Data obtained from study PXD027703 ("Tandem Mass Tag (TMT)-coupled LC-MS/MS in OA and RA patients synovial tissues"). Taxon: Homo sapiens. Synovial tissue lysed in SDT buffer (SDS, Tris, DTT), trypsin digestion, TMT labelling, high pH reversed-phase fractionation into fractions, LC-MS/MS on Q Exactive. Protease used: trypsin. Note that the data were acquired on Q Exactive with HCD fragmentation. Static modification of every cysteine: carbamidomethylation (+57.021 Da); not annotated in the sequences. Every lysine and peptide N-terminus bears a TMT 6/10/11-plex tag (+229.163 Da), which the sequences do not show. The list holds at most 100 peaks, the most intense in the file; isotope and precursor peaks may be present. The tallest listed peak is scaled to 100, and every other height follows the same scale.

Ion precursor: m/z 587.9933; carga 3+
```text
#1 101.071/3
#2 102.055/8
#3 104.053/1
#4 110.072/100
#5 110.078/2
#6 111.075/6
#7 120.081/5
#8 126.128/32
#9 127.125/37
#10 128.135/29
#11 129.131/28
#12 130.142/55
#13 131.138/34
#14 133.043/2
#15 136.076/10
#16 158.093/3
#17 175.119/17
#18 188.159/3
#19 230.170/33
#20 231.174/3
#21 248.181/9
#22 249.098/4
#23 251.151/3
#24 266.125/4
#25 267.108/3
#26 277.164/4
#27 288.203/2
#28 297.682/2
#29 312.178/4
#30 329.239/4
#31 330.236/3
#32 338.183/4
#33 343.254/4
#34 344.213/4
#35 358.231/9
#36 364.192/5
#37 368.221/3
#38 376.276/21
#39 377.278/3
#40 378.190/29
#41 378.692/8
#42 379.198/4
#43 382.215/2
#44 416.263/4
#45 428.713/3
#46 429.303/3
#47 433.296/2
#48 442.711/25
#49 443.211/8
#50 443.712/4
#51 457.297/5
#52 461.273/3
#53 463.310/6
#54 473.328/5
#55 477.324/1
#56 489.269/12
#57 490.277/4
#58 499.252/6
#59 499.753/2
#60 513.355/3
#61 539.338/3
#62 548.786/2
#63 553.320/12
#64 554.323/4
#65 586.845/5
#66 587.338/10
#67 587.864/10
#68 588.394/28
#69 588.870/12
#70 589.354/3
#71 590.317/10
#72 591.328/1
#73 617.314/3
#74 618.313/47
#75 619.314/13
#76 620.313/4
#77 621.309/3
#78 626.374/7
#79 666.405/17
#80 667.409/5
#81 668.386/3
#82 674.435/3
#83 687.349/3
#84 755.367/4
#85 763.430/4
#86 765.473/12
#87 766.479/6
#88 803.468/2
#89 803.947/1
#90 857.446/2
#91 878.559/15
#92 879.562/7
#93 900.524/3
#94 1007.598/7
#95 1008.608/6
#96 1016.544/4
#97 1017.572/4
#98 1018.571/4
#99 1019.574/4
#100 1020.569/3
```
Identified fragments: y1 at 175.119 | y2 at 288.203 | y3 at 416.263 | y4 at 553.320 | y4²⁺ at 277.164 | y5 at 666.405 | y6 at 765.473 | y7 at 878.559 | y8 at 1007.598 | b2 at 358.231 | b3 at 489.269 | b4 at 618.313 | b5 at 755.367 | b5²⁺ at 378.190 | b6²⁺ at 442.711 | b7²⁺ at 499.252 | b8²⁺ at 548.786 | y1-NH3 at 158.093 | a2 at 330.236 | a3 at 461.273 | a4 at 590.317 | internal-EH-H2O at 249.098 | internal-LH at 251.151 | internal-HQ at 266.125 | internal-EH at 267.108 | immonium Q at 101.071 | immonium E at 102.055 | immonium M at 104.053 | immonium H at 110.072 | intact tag at 230.170 | tag reporter at 126.128 | tag reporter at 127.125 | tag reporter at 128.135 | tag reporter at 129.131 | tag reporter at 130.142 | tag reporter at 131.138 | immonium H M+1 at 111.075 | intact tag M+1 at 231.174 | b5²⁺ M+1 at 378.692 | b6²⁺ M+1 at 443.211 | b6²⁺ M+2 at 443.712 | b3 M+1 at 490.277 | b7²⁺ M+1 at 499.753 | y4 M+1 at 554.323 | b4 M+1 at 619.314 | b4 M+2 at 620.313 | y5 M+1 at 667.409 | y6 M+1 at 766.479 | y7 M+1 at 879.562 | y8 M+1 at 1008.608
Leading candidate: GAMEHELVLHQLR (prob. 99%)
PTMs: only the fixed ones | Elemental formula: C74[13C]4H129N22[15N]O21S | Calculated monoisotopic mass: 1760.9559 Da | Precursor mass error: +1.3 ppm | Backbone bonds with an ion: 11 of 12 | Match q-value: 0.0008 | Measured neutral mass: 1760.958 Da | Specificity: one end was not made by the enzyme